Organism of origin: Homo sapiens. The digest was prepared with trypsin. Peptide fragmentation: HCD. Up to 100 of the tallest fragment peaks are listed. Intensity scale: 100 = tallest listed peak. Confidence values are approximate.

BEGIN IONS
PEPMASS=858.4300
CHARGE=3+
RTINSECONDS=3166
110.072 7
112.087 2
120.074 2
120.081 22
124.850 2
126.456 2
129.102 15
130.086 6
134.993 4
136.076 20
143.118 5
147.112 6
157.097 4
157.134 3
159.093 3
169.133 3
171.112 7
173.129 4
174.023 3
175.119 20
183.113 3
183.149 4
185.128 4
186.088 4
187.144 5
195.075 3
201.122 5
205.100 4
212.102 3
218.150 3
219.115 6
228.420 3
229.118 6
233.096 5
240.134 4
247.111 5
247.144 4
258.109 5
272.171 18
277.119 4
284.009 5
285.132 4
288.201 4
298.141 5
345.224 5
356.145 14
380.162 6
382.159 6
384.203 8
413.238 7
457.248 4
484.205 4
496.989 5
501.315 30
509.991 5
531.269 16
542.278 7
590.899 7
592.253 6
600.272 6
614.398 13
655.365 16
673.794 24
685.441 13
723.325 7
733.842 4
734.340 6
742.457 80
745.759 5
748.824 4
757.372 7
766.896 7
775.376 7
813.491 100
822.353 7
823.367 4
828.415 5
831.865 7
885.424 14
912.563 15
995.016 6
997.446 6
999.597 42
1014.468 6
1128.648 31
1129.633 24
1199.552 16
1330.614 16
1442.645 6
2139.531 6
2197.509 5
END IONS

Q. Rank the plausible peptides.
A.
- VFHFPEQEGQM[+15.9949]VESVAGALGVGLR - 0.99

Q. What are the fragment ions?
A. 175.119: y1; 288.201: y2; 345.224: y3; 501.315: y5; 614.398: y6; 685.441: y7; 742.457: y8; 813.491: y9; 912.563: y10; 999.597: y11; 1128.648: y12; 247.144: b2; 384.203: b3; 531.269: b4; 757.372: b6; 885.424: b7; 1014.468: b8; 1199.552: b10; 600.272: b10^2+; 673.794: b11^2+; 723.325: b12^2+; 997.446: b8-17; 822.353: b14-18^2+; 129.102: internal-GV-28; 143.118: internal-VA-28; 157.097: internal-GV; 157.134: internal-AL-28; 171.112: internal-VA; 185.128: internal-AL; 186.088: internal-GQ; 201.122: internal-VE-28; 219.115: internal-M[+15.9949]V-28; 229.118: internal-VE; 247.111: internal-M[+15.9949]V; 258.109: internal-EQ; 285.132: internal-FH; 484.205: internal-PEQE; 110.072: imm H; 112.087: imm R-17; 120.081: imm F